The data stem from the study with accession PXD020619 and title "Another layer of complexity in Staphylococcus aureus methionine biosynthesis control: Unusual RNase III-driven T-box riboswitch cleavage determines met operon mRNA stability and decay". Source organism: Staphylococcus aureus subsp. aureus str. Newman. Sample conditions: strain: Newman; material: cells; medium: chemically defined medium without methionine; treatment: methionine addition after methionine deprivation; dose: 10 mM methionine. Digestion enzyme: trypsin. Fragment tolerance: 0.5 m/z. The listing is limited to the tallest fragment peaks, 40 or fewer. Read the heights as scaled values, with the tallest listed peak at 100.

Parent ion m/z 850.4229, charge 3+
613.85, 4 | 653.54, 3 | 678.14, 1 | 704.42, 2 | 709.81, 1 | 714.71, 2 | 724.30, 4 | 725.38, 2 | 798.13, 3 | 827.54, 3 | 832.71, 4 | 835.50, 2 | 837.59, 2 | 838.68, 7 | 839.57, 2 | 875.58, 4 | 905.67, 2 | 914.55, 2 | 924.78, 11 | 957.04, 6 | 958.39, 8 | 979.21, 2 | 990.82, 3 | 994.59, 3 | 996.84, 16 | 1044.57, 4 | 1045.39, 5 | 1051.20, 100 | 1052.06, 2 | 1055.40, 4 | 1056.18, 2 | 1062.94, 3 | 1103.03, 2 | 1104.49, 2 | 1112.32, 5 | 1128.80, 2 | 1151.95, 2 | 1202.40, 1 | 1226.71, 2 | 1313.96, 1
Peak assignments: 613.85 = y10++, 724.30 = y6, 725.38 = y6 isotope, 835.50 = b7, 837.59 = y7, 996.84 = b18-H2O++, 1226.71 = y10
Possible sequences:
1) QFIGEFISSLNSPEYIANQYTK (confidence 90%)
Chemical formula: C117H173N27O37
Theoretical neutral mass: 2548.2486 Da
Share of listed intensity explained: 14%
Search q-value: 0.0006
Protein: Peptidase M16 family protein (NWMN_1188, A0A0H3K8A8)
Residues: 362-383
Species: Staphylococcus aureus
Measured neutral mass: 2548.247 Da